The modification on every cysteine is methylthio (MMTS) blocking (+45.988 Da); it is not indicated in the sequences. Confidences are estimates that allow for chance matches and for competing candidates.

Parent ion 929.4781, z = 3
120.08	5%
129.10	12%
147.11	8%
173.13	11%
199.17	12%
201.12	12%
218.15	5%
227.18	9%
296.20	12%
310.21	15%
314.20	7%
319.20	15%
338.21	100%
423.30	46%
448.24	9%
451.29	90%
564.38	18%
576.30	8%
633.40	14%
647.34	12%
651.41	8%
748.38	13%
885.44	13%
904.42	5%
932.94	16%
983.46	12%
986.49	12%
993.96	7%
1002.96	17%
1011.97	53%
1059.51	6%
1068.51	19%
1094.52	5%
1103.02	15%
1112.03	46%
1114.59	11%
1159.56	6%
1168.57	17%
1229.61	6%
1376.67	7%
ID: (pyro)-QLLLLSLGTGTNSEFDKTHTAQETAK, 99%
Modifications: cyclisation to pyroglutamate on the N-terminus
Theoretical neutral mass: 2785.4134 Da
Mass error: -0.3 ppm
Share of listed intensity explained: 93%
Backbone bonds with an ion: 20 of 25
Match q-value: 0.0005
Order taken from the database: Q1-L3, T11-E14
Peaks accounted for:
  120.08 immonium F
  129.10 y1-18
  147.11 y1
  201.12 y2-17
  218.15 y2
  227.18 int. LL
  310.21 a3
  319.20 y3
  338.21 b3
  423.30 a4
  448.24 y4
  451.29 b4
  564.38 b5
  576.30 y5
  633.40 b6-18
  647.34 y6
  651.41 b6
  748.38 y7
  885.44 y8
  904.42 y16(2+)
  932.94 y17(2+)
  983.46 y18(2+)
  986.49 y9
  1002.96 y19-18(2+)
  1011.97 y19(2+)
  1059.51 y20-18(2+)
  1068.51 y20(2+)
  1103.02 y21-18(2+)
  1112.03 y21(2+)
  1114.59 y10
  1159.56 y22-18(2+)
  1168.57 y22(2+)
  1229.61 y11
  1376.67 y12

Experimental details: Sample: Solanum tuberosum. Sample conditions: material: tuber tissue. The sample was digested using trypsin. MS instrument: Q Exactive.